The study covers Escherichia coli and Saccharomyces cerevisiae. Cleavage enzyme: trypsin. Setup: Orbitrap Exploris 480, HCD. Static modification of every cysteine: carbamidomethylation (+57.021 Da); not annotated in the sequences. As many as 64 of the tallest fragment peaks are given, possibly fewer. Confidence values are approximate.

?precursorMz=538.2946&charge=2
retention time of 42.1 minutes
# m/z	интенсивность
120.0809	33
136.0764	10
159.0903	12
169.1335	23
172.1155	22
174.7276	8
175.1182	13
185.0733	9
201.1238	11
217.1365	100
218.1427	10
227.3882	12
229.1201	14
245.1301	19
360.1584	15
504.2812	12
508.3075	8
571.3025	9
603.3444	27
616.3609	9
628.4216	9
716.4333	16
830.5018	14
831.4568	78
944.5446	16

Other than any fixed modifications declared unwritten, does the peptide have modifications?
The answer is no.

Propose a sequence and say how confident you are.
MLDIVELSR
Reliability: very strong

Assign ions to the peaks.
y1 175.1182 | y4 504.2812 | y5 603.3444 | y6 716.4333 | y7 831.4568 | y8 944.5446 | b2 245.1301 | b3 360.1584 | a2 217.1365 | internal LS 201.1238 | internal LD 229.1201

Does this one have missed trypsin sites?
It has none.

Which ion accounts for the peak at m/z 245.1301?
The peak at m/z 245.1301 comes from b2, that is, the first 2 residues (ML), charge 1+.

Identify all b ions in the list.
b2 and b3.